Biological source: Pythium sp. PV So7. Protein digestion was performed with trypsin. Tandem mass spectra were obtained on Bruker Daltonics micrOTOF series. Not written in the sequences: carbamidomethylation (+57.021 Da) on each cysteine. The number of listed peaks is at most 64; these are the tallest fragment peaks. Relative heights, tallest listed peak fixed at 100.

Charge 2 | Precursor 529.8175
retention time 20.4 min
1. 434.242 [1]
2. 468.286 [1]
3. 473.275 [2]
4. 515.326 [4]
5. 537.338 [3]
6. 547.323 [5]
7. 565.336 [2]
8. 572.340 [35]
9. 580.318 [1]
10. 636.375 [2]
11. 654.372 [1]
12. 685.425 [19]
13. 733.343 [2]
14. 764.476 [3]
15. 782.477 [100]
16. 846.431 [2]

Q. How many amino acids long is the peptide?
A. Residue count: 10.

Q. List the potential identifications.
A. LYPLGPSIAK
Reliability: 0.99

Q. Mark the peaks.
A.
- 473.275: y9^2
- 565.336: int. PLGPSI
- 572.340: y6
- 685.425: y7
- 782.477: y8

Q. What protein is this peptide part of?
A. Elicitin (P43SY_010850, A0AAD5Q2V7, Pythium insidiosum), residues 32 to 41.